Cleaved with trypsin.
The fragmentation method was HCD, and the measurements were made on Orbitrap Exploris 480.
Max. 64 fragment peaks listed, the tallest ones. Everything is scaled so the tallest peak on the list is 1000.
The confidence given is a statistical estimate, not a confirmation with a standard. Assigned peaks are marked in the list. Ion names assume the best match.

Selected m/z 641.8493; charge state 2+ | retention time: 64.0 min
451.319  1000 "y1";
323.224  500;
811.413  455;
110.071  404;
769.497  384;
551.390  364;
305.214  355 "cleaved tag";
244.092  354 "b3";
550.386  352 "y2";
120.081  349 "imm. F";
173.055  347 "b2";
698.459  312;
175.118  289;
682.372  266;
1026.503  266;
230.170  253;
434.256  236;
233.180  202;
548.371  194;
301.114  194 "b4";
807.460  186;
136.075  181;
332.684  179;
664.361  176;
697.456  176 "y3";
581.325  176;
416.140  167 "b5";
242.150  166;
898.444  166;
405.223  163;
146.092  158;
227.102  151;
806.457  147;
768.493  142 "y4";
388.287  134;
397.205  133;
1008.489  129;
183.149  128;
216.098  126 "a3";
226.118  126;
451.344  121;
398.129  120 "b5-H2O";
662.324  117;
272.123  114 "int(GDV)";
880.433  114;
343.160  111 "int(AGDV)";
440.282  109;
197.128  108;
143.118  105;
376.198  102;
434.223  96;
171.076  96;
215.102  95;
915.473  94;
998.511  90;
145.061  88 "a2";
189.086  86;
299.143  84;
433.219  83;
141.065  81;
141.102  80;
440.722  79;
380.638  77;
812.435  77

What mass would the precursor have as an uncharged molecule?
1281.684 Da [(m/z − 1.00728) × 2].

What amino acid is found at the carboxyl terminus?
It is lysine (K).

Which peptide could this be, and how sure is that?
DGAGDVAFVK(tmtpro) [99%]

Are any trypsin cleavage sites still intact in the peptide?
No, none.